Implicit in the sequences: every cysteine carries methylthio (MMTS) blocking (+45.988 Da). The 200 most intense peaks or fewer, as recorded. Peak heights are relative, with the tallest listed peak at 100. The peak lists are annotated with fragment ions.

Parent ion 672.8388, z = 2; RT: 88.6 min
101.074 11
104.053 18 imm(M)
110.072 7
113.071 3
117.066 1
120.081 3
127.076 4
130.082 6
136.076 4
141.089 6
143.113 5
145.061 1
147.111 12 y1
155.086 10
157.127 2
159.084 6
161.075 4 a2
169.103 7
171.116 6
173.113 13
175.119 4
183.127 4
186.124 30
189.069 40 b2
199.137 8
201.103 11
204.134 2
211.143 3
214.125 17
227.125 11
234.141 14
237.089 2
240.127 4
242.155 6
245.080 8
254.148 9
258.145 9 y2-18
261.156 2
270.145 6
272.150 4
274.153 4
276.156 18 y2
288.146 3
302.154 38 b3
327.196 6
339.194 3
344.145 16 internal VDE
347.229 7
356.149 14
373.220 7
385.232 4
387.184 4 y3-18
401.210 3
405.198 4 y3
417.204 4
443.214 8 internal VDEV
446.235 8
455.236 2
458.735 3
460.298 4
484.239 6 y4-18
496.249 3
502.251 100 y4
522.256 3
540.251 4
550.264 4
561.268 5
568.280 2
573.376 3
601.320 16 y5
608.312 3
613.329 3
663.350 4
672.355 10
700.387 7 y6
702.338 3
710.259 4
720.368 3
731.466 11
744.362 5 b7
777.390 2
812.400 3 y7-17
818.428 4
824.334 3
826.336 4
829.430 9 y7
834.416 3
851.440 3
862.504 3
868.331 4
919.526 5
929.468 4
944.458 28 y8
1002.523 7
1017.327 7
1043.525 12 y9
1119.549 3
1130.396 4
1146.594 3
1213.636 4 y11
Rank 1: MGLVDEVVPEEK (confident)
Chemical formula: C58H97N13O21S
Calculated monoisotopic mass: 1343.6643 Da
Intensity explained: 45%
From protein: Enoyl-CoA delta isomerase 1, mitochondrial (ECI1, A0A8V0YYX3)
Protein positions: 256-267
Taxon: Gallus gallus
Neutral mass: 1343.663 Da
Order not fixed by the main ion series: none

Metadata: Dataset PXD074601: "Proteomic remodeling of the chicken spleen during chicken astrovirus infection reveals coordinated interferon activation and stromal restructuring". The biological material was derived from Gallus gallus. Protein cleavage by trypsin. The instrument in this experiment was Q Exactive.